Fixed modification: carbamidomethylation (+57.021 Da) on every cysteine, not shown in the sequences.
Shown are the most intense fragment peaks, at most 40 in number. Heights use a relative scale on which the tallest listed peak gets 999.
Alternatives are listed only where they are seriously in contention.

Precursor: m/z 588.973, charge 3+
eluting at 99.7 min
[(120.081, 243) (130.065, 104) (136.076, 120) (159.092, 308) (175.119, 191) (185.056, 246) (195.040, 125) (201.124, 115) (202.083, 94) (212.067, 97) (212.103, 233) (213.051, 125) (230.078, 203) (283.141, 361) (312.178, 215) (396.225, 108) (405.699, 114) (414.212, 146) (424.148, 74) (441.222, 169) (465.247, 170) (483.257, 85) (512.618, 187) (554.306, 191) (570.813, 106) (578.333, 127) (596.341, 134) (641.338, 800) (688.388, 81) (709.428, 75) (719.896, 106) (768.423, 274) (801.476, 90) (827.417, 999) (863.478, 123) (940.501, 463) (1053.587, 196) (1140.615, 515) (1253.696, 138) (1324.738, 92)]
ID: DNPNALSLLWSLEHR
Reliability: confident, 99%
Modifications: none | Formula: C78H121N23O24 | Monoisotopic mass: 1763.8955 Da | Share of listed intensity explained: 82% | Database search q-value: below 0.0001 | From protein: EF-hand domain-containing protein (TGME49_230350, A0A125YWX8) | Position in protein: 600-614 | Neutral mass: 1763.897 Da | Order taken from the database: D1-N2
Peak assignments:
m/z 827.42: y_6+
m/z 641.34: y_5+
m/z 1140.62: y_9+
m/z 940.50: y_7+
m/z 283.14: internal PNA
m/z 159.09: immonium W
m/z 768.42: y_13++
m/z 212.10: internal NP
m/z 312.18: y_2+
m/z 230.08: b_2+
m/z 1053.59: y_8+
m/z 554.31: y_4+
m/z 175.12: y_1+
m/z 512.62: y_13+++
m/z 441.22: y_3+
m/z 414.21: y_6++
m/z 1253.70: y_10+
m/z 596.34: internal PNALSL
m/z 213.05: b_2-NH3+
m/z 201.12: internal LS
m/z 405.70: y_6-NH3++
m/z 396.23: internal PNAL
m/z 719.90: y_12++
m/z 570.81: y_9++
m/z 212.07: b_2-H2O+
m/z 202.08: a_2+
m/z 1324.74: y_11+
m/z 483.26: internal PNALS
m/z 424.15: b_4-NH3+

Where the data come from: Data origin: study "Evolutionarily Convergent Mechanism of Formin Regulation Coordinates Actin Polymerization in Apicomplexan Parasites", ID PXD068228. The sample under study is from Toxoplasma gondii ME49. Conditions of this sample: strain: ME49; extract: in-gel tryptic digest. Protease: trypsin. Instrument for these spectra: Orbitrap Eclipse.